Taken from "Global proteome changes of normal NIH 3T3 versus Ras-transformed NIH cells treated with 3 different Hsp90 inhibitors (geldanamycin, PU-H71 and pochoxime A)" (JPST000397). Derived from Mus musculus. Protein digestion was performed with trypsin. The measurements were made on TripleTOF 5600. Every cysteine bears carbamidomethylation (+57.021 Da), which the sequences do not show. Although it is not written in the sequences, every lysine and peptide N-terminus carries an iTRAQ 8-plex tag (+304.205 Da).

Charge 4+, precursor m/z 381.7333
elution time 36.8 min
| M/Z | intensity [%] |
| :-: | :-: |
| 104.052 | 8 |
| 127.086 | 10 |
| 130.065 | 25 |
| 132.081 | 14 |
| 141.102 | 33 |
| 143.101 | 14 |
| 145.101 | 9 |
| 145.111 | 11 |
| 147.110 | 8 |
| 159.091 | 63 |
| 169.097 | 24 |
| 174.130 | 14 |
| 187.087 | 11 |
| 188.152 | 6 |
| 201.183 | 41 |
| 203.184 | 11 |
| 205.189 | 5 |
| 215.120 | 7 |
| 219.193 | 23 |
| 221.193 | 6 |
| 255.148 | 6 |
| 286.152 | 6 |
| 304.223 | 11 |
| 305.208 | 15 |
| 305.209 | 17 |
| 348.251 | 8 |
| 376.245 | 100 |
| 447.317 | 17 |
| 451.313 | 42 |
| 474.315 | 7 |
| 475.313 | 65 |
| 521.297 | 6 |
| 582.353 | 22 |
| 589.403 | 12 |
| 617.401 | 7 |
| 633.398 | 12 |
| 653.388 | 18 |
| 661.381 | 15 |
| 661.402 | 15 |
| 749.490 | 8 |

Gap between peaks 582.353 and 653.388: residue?
A difference of 71.035 is observed; it matches alanine (A), residue mass 71.037.

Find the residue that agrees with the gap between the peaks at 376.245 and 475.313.
The step is 99.068; valine (V) has residue mass 99.068 and matches it.

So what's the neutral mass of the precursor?
The m/z less the proton mass (1.00728), all multiplied by 4, is 1522.904 Da.

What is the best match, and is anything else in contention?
{"AVWLPAMK": "99%"}

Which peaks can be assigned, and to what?
imm. M at 104.052, internal PA-CO at 141.102, imm. W at 159.091, internal PA at 169.097, internal VW at 286.152, cleaved tag at 305.209, a1+ at 348.251, b1+ at 376.245, a2+ at 447.317, y1+ at 451.313, b2+ at 475.313, y2+ at 582.353, a3+ at 633.398, y3+ at 653.388

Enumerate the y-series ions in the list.
y1, y2 and y3.

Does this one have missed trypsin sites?
None present.